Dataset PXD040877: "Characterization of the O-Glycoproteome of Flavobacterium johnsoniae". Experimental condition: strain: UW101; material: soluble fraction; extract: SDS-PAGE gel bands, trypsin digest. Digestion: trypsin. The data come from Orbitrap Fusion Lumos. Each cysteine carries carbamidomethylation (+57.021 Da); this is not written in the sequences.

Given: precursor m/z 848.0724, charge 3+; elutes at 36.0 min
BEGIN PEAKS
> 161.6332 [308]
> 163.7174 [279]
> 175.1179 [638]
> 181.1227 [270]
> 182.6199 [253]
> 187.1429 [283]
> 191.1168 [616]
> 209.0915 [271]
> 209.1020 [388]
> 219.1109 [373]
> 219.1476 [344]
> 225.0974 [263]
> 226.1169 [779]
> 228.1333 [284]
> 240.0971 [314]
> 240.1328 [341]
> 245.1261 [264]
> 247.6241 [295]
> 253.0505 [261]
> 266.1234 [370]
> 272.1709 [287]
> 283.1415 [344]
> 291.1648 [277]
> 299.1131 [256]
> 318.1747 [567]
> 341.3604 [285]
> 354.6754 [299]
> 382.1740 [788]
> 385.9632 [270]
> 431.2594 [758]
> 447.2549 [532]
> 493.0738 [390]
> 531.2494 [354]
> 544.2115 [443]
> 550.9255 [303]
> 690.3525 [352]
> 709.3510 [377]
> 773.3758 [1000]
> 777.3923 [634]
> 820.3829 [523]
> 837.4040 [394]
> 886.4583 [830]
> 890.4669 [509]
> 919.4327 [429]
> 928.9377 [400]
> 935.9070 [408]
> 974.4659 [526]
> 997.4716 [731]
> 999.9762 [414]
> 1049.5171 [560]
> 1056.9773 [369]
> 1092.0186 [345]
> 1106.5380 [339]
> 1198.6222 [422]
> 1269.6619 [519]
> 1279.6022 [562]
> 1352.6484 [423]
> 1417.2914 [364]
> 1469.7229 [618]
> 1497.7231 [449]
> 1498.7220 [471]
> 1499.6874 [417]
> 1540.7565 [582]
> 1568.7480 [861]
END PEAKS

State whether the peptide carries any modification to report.
No, none.

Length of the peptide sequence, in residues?
It has 22 residues.

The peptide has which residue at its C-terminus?
K = lysine.

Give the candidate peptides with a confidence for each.
TGTDRIELYTEAFAHQYDLGNK
Posterior probability: 99%
Alternative assignments: -

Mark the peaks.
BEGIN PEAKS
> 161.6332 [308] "?"
> 163.7174 [279] "?"
> 175.1179 [638] "?"
> 181.1227 [270] "?"
> 182.6199 [253] "?"
> 187.1429 [283] "?"
> 191.1168 [616] "?"
> 209.0915 [271] "?"
> 209.1020 [388] "?"
> 219.1109 [373] "?"
> 219.1476 [344] "?"
> 225.0974 [263] "?"
> 226.1169 [779] "?"
> 228.1333 [284] "?"
> 240.0971 [314] "?"
> 240.1328 [341] "?"
> 245.1261 [264] "?"
> 247.6241 [295] "?"
> 253.0505 [261] "?"
> 266.1234 [370] "?"
> 272.1709 [287] "?"
> 283.1415 [344] "?"
> 291.1648 [277] "?"
> 299.1131 [256] "?"
> 318.1747 [567] "y(3)+"
> 341.3604 [285] "?"
> 354.6754 [299] "?"
> 382.1740 [788] "?"
> 385.9632 [270] "?"
> 431.2594 [758] "y(4)+"
> 447.2549 [532] "?"
> 493.0738 [390] "?"
> 531.2494 [354] "b(5)+"
> 544.2115 [443] "HQYD internal"
> 550.9255 [303] "?"
> 690.3525 [352] "?"
> 709.3510 [377] "y(6)+"
> 773.3758 [1000] "b(7)+"
> 777.3923 [634] "?"
> 820.3829 [523] "y(7)-NH3+"
> 837.4040 [394] "y(7)+"
> 886.4583 [830] "b(8)+"
> 890.4669 [509] "?"
> 919.4327 [429] "?"
> 928.9377 [400] "?"
> 935.9070 [408] "?"
> 974.4659 [526] "y(8)+"
> 997.4716 [731] "y(17)-H2O++"
> 999.9762 [414] "?"
> 1049.5171 [560] "b(9)+"
> 1056.9773 [369] "?"
> 1092.0186 [345] "?"
> 1106.5380 [339] "?"
> 1198.6222 [422] "?"
> 1269.6619 [519] "?"
> 1279.6022 [562] "b(11)+"
> 1352.6484 [423] "?"
> 1417.2914 [364] "?"
> 1469.7229 [618] "a(13)+"
> 1497.7231 [449] "b(13)+"
> 1498.7220 [471] "b(13)+ iso1"
> 1499.6874 [417] "?"
> 1540.7565 [582] "a(14)+"
> 1568.7480 [861] "b(14)+"
END PEAKS

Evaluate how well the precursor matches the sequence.
Taking 848.0785 as the calculated m/z, the error equals -7.2 ppm.